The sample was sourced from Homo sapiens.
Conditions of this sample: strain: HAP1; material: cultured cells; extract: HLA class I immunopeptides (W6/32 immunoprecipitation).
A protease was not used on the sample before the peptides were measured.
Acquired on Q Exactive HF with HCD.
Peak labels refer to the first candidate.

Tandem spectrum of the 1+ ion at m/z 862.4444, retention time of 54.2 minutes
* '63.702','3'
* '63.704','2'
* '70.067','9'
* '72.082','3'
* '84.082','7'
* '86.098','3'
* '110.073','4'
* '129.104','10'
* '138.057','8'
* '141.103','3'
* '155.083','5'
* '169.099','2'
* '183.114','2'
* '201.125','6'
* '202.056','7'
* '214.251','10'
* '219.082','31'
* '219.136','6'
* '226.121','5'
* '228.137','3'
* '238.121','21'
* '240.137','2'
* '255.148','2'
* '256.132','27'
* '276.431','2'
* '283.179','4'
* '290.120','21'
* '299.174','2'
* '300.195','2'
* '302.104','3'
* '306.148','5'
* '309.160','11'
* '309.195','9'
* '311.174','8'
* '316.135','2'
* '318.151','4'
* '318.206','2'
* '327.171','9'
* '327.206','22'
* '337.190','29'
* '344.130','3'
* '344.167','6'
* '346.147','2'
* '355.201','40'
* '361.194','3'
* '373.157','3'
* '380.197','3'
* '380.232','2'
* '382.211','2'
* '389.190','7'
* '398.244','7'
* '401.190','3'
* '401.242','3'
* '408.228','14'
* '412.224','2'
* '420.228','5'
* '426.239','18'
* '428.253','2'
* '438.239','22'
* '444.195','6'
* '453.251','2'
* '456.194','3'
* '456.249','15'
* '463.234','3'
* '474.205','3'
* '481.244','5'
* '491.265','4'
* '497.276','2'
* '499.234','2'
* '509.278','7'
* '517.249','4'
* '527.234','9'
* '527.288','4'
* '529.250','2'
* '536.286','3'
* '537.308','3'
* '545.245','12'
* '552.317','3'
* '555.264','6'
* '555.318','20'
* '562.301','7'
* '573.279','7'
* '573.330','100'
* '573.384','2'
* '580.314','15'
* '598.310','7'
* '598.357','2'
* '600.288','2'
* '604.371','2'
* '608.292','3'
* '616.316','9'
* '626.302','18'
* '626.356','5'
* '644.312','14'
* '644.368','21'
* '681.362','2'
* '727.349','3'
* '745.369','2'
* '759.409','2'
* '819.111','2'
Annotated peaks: 219.136 -> y2 +TV; 318.206 -> y3 +V; 573.330 -> y6 +PGT; 644.368 -> y7 +A; 219.082 -> b2 +AM[+15.9949]; 290.120 -> b3 +A; 444.195 -> b5 +PG; 545.245 -> b6 +T; 644.312 -> b7 +V; 745.369 -> b8 +T; 201.125 -> y2-18; 300.195 -> y3-18; 401.242 -> y4-18; 555.318 -> y6-18; 626.356 -> y7-18; 155.083 -> b2-64; 226.121 -> b3-64; 380.197 -> b5-64; 481.244 -> b6-64; 527.234 -> b6-18; 580.314 -> b7-64; 626.302 -> b7-18; 681.362 -> b8-64; 727.349 -> b8-18; 517.249 -> a6; 616.316 -> a7; 238.121 -> internal-PGT-18; 256.132 -> internal-PGT; 316.135 -> internal-M[+15.9949]AP; 327.171 -> internal-APGT; 355.201 -> internal-PGTV; 373.157 -> internal-M[+15.9949]APG; 456.249 -> internal-PGTVT; 70.067 -> immonium P; 72.082 -> immonium V
Best hit: AM[+15.9949]APGTVTV
Assignment confidence: 99%
Modifications: oxidation on M2 | Molecular formula: C36H63N9O13S | Monoisotopic mass: 861.4266 Da | Intensity explained: 57% | Bonds covered: 6 of 8 | Source protein: Zinc finger protein ZFAT (ZFAT, Q9P243) | Location: 1153-1161 | Observed mass: 861.437 Da | Residues the ladder does not order: A1-M2, P4-G5